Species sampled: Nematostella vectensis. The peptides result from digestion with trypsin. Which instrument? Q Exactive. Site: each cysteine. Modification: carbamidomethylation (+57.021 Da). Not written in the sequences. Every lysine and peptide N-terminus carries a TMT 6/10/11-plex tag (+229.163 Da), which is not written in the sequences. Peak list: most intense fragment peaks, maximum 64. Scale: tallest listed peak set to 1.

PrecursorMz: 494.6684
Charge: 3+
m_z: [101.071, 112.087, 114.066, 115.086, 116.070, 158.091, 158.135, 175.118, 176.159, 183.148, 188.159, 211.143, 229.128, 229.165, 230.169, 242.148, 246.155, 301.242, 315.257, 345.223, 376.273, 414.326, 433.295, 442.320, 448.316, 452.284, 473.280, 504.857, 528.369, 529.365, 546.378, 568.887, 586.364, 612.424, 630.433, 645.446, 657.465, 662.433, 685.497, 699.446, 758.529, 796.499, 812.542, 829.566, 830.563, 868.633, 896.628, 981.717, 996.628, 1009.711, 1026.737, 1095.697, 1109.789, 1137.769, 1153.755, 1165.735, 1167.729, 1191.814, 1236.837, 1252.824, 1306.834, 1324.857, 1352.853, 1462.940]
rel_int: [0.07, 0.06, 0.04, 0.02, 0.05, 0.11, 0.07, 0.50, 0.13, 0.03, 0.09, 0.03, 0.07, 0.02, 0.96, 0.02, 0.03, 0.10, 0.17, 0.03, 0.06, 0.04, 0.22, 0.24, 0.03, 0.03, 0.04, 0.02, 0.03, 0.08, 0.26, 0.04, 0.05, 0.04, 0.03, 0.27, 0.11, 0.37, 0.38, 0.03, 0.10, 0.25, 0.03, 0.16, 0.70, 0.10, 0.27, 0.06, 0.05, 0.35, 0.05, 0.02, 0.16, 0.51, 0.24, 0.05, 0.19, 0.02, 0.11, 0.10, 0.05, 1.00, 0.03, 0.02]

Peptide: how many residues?
It contains 9 residues.

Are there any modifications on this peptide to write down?
The answer is no.

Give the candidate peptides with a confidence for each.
{"VKPLLQVAR": "secure"}

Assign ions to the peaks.
y(1) +R	175.118
y(2) +A	246.155
y(3) +V	345.223
y(4) +Q	473.280
y(5) +L	586.364
y(6) +L	699.446
y(7) +P	796.499
y(8) +K	1153.755
b(4)	896.628
b(5) +L	1009.711
b(6) +Q	1137.769
b(7) +V	1236.837
y(1)-NH3	158.091
y(2)-NH3	229.128
a(1)	301.242
a(4)	868.633
a(5)	981.717
int(PLLQ)	452.284
Q immonium	101.071
R-NH3 immonium	112.087
intact tag	230.169

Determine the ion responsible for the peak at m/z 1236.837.
m/z 1236.837 is assigned as b(7), that is, the first 7 residues (VKPLLQV), charge 1+.

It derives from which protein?
Myosin motor domain-containing protein (NEMVEDRAFT_v1g60683, A7RUF8), residues 118 to 126.

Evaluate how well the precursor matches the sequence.
The calculated m/z equals 494.6692; accordingly, the error equals -1.7 ppm.